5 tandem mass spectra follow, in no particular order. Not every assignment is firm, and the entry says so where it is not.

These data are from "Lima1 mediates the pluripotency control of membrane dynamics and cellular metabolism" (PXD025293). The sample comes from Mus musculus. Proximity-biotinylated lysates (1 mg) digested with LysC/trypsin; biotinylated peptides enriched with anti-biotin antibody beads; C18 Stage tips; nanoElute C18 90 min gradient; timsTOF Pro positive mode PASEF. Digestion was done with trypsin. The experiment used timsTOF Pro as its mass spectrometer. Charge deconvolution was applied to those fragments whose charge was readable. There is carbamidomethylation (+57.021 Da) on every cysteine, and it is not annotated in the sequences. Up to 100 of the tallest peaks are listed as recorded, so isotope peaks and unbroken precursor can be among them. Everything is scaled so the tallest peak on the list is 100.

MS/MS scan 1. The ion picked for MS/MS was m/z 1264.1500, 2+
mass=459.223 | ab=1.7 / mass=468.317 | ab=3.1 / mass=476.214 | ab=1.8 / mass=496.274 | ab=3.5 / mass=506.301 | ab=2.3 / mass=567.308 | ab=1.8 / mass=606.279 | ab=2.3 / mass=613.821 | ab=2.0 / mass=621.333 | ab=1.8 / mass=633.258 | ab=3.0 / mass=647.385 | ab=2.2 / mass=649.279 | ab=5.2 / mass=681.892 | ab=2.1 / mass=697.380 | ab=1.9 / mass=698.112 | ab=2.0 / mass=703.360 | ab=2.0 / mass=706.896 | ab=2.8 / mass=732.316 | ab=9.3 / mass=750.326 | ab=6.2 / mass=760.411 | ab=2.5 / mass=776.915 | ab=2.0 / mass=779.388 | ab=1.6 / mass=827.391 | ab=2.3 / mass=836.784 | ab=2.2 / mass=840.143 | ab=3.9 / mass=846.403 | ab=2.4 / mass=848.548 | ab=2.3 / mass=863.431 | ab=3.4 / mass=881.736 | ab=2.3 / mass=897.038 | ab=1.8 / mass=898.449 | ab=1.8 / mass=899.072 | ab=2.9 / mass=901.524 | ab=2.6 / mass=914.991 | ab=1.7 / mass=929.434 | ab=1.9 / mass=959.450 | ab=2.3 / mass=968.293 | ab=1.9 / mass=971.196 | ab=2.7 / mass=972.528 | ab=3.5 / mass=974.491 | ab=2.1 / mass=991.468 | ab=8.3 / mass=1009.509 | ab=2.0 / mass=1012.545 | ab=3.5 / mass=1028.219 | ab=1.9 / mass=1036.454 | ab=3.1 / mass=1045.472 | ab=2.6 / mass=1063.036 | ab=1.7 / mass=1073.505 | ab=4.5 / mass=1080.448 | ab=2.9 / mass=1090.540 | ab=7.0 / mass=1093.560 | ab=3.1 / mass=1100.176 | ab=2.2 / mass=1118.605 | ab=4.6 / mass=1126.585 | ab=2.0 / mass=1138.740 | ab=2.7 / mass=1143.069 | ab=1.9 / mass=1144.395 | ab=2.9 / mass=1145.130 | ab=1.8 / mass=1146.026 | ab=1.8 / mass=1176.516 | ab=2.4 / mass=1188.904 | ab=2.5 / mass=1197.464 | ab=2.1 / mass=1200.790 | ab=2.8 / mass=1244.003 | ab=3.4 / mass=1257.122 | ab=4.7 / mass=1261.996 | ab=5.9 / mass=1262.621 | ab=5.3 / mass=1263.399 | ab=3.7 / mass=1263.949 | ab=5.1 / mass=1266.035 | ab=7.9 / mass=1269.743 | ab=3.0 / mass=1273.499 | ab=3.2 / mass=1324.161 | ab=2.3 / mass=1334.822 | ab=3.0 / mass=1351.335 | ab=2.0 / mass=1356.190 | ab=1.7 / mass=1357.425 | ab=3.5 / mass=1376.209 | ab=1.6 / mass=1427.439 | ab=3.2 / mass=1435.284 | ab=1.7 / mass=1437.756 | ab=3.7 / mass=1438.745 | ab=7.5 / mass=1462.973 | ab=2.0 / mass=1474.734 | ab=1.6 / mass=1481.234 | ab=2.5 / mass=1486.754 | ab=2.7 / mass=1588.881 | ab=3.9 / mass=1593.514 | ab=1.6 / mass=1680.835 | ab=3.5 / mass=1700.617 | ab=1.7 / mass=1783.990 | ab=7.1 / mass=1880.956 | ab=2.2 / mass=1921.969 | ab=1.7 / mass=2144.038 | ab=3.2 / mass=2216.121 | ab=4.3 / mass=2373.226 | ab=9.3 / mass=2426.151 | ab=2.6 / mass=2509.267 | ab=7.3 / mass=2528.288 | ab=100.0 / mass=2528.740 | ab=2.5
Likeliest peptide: ENEYLTLQVPAFLFQNNPYVK, 0.90
Assignments:
506.301 y4
1009.509 y8
1437.756 y12
649.279 b5
750.326 b6
863.431 b7
991.468 b8
1090.540 b9
760.411 y13-NH3(2+)
732.316 b6-H2O
846.403 b7-NH3
1073.505 b9-NH3

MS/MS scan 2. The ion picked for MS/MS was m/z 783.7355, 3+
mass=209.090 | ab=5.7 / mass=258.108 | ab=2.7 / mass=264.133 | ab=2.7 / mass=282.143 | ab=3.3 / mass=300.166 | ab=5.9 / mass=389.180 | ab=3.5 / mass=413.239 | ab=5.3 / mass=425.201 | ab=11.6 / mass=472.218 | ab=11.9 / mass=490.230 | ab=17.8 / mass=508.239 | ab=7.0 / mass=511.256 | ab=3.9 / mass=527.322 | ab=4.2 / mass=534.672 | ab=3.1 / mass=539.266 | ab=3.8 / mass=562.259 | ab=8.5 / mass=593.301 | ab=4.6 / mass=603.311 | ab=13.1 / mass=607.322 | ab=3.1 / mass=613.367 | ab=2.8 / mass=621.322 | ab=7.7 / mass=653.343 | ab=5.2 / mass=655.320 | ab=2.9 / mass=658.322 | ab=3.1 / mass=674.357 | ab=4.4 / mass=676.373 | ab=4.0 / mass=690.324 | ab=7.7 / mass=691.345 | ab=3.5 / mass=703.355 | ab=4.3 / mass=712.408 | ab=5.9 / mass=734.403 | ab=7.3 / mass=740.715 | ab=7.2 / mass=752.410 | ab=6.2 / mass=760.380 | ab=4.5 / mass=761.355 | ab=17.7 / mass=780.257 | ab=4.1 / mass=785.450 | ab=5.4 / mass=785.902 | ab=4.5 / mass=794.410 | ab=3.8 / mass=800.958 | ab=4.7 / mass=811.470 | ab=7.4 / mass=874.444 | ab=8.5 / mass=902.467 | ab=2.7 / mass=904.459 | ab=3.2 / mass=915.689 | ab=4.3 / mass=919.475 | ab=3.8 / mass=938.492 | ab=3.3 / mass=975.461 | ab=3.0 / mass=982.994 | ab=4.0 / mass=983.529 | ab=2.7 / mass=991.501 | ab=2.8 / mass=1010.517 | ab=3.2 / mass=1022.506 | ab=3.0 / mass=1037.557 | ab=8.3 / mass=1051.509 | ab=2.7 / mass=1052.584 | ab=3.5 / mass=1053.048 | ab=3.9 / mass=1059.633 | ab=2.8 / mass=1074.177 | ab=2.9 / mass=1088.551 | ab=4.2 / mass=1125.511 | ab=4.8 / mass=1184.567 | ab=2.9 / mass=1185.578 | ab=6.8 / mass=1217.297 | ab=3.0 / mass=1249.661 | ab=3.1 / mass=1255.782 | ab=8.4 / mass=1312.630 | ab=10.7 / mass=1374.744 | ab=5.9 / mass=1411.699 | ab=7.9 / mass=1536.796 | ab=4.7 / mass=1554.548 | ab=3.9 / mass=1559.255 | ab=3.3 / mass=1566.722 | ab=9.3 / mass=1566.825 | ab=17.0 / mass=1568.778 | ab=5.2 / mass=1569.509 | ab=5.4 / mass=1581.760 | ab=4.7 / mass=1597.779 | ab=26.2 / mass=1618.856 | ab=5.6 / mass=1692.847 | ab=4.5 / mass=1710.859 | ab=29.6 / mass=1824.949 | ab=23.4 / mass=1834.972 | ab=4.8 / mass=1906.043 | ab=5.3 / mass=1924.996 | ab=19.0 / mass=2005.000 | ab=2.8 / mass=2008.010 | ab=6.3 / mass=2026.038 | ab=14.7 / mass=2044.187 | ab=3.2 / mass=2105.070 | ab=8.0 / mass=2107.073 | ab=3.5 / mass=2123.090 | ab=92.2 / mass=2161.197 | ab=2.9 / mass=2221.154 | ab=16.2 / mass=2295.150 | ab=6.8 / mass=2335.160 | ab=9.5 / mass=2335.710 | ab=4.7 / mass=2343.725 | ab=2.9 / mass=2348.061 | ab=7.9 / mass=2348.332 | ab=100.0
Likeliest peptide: EPPTTLIWVQYFLAQHYDK, 0.99
Assignments:
562.259 y4
690.324 y5
761.355 y6
874.444 y7
511.256 y8(2+)
1184.567 y9
1312.630 y10
1411.699 y11
1597.779 y12
1710.859 y13
2026.038 y16
2123.090 y17
740.715 y18(3+)
425.201 b4
752.410 b7
938.492 b8
1037.557 b9
1924.996 b16
1692.847 y13-H2O
2008.010 y16-H2O
2105.070 y17-H2O
1053.048 y17-H2O(2+)
209.090 b2-H2O
508.239 b5-H2O
621.322 b6-H2O
734.403 b7-H2O
413.239 int(PTTL)

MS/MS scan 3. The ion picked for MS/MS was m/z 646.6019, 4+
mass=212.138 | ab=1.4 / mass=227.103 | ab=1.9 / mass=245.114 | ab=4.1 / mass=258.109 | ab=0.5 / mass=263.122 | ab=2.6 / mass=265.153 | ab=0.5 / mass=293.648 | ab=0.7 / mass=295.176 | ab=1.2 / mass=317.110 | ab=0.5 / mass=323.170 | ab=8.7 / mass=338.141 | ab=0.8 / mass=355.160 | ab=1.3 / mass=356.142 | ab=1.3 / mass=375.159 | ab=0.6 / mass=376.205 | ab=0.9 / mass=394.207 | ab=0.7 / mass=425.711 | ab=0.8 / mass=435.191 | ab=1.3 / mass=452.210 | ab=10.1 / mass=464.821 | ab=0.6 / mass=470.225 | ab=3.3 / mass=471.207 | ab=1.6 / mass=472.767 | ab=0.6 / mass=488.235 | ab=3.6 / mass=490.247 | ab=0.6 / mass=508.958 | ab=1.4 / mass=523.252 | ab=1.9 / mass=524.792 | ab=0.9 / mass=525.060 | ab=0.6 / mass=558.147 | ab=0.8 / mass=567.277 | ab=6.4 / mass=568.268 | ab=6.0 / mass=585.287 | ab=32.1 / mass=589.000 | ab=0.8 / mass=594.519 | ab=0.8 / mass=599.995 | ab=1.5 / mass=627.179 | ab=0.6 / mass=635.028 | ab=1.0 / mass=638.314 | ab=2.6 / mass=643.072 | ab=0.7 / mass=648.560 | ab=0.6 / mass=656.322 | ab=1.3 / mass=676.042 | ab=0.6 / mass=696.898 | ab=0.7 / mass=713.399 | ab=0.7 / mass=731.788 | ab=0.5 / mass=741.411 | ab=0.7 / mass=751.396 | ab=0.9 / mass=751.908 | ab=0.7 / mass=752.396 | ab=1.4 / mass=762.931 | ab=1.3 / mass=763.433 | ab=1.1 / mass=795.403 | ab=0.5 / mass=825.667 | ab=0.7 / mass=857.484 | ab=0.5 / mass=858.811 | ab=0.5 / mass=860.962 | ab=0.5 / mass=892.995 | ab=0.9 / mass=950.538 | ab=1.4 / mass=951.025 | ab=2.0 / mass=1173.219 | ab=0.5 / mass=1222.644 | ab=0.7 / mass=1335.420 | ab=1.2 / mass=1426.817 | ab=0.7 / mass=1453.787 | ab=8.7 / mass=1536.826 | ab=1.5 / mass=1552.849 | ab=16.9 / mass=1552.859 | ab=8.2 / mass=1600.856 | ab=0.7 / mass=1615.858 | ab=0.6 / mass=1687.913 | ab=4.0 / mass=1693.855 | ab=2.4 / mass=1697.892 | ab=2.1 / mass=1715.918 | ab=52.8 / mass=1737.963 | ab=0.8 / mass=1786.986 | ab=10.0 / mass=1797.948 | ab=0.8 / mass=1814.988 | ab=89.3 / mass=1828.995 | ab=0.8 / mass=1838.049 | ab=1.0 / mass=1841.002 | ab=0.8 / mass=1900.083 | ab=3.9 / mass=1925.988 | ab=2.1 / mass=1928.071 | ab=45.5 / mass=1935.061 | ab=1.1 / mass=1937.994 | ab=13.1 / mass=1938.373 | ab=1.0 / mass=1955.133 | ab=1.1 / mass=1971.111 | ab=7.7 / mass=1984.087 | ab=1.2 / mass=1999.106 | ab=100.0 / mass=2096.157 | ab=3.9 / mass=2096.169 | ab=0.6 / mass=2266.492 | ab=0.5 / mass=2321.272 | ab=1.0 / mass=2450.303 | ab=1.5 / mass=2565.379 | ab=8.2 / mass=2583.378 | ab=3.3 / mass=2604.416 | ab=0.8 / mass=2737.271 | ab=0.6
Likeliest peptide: DIENLAREELQKLLLEQMELR, 0.40
Assignments:
1928.071 y15
1999.106 y16
585.287 b5
656.322 b6
1552.849 b13
2450.303 y20-H2O
567.277 b5-H2O
568.268 b5-NH3
638.314 b6-H2O
795.403 b7-NH3
2583.378 parent
258.109 int(EQ)

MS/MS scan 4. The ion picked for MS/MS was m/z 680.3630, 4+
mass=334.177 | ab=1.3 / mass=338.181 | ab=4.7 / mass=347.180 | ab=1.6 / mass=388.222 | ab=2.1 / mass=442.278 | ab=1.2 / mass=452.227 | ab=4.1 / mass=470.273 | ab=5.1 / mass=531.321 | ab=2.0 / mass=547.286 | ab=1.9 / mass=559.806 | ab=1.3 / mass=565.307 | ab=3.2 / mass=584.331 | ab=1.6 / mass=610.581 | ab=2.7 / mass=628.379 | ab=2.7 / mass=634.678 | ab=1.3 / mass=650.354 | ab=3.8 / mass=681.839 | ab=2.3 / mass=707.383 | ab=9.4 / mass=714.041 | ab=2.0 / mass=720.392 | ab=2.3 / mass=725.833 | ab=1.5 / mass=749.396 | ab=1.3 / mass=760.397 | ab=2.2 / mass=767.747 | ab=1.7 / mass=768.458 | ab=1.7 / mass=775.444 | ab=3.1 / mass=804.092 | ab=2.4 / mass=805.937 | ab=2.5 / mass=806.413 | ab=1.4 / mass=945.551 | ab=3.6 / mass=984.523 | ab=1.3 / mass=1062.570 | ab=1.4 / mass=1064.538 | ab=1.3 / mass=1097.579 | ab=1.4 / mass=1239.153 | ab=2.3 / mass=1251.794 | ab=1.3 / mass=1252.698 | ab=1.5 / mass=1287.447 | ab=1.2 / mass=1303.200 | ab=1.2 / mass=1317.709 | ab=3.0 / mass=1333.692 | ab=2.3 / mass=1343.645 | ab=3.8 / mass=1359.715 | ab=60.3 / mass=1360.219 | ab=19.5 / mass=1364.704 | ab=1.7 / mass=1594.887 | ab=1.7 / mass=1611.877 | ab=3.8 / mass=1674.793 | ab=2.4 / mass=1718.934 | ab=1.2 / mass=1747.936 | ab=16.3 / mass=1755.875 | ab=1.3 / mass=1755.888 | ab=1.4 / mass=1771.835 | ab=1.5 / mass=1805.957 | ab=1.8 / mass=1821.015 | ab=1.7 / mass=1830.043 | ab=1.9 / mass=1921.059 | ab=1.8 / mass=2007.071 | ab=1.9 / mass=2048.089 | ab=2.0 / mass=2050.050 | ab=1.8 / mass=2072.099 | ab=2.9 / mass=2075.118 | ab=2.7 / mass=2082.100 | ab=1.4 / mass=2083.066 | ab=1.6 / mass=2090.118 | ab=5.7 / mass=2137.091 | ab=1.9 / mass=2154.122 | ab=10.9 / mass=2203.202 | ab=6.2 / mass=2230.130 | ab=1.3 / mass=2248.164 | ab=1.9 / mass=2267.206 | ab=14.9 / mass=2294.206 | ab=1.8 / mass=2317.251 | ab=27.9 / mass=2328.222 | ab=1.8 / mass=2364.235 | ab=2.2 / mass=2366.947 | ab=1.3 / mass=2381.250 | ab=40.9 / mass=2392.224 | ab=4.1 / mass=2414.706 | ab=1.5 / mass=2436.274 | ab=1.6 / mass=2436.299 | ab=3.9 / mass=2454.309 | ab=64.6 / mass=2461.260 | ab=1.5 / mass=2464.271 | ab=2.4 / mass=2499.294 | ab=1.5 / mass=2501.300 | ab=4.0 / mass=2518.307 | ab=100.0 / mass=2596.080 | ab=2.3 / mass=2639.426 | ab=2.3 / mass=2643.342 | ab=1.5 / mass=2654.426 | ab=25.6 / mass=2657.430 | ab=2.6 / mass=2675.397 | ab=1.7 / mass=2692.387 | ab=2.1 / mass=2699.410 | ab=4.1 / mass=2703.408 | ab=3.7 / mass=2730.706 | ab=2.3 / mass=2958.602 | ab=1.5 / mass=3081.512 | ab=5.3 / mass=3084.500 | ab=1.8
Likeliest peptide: SIHNLPLIRPQRPFYDGPM[Oxidation]PTPR, 0.90
Assignments:
470.273 y4
1674.793 y14
2154.122 y18
2267.206 y19
2381.250 y20
2518.307 y21
338.181 b3
452.227 b4
565.307 b5
775.444 b7
388.222 b7(2+)
707.383 y7-CH4SO
2090.118 y18-CH4SO
2137.091 y18-NH3
2203.202 y19-CH4SO
2317.251 y20-CH4SO
2364.235 y20-NH3
2454.309 y21-CH4SO
2501.300 y21-NH3
1359.715 parent(2+)
1360.219 parent(2+) iso1

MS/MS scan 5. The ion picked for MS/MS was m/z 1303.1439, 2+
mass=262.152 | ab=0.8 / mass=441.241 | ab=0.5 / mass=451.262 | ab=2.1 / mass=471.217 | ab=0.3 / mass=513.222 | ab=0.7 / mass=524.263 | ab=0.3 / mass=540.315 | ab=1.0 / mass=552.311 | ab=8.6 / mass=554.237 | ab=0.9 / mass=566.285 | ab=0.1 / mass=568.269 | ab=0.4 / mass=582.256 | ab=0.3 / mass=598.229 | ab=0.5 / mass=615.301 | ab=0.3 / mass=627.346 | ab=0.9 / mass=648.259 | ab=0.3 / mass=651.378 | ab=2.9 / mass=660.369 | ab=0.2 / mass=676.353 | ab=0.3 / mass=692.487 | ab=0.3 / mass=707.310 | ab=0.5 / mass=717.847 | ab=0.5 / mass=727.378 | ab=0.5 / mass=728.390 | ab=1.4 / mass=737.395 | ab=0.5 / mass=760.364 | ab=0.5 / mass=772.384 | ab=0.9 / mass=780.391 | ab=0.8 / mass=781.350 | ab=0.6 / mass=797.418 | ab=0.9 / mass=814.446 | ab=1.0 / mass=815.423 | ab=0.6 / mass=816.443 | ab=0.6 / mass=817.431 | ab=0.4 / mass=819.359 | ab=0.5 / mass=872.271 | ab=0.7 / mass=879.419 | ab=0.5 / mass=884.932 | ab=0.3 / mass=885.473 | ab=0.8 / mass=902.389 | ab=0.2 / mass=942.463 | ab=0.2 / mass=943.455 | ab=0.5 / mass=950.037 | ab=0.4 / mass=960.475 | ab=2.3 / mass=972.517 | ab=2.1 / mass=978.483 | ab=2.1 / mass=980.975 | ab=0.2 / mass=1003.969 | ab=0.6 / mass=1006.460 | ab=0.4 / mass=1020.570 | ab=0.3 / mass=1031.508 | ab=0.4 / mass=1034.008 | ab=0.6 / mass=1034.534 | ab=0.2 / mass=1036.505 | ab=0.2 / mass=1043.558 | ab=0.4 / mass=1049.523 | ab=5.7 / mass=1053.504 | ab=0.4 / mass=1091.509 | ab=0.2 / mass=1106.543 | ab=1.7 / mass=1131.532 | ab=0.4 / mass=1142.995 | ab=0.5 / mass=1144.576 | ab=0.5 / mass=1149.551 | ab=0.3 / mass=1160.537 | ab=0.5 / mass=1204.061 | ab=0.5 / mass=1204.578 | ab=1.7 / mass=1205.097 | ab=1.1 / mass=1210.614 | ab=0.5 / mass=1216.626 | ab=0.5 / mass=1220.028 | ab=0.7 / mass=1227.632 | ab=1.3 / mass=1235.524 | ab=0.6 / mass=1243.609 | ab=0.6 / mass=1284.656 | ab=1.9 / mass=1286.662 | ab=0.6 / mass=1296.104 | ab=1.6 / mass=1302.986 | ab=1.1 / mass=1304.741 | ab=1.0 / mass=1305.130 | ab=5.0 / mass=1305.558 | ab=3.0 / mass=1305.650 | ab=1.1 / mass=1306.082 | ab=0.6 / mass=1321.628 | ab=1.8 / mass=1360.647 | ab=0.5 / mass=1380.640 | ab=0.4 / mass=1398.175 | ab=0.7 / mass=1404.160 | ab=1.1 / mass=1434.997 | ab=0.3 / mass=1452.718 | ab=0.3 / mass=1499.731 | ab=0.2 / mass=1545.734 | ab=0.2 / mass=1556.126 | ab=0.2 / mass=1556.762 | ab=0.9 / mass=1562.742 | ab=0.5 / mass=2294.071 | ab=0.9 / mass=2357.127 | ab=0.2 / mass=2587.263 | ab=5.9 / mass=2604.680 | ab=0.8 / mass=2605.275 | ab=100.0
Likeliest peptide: VVINNSTSYAGSQGPSASAYVTYIR, 0.90
Assignments:
451.262 y3
552.311 y4
651.378 y5
814.446 y6
885.473 y7
972.517 y8
1043.558 y9
1227.632 y11
1284.656 y12
1499.731 y14
1556.762 y15
2294.071 y22
1204.061 y23(2+)
540.315 b5
627.346 b6
728.390 b7
815.423 b8
978.483 b9
1049.523 b10
1106.543 b11
1321.628 b13
1562.742 b16
1210.614 y11-NH3
980.975 y19-H2O(2+)
797.418 b8-H2O
960.475 b9-H2O
1031.508 b10-H2O
1360.647 b14-H2O
2605.275 parent
441.241 int(VINN)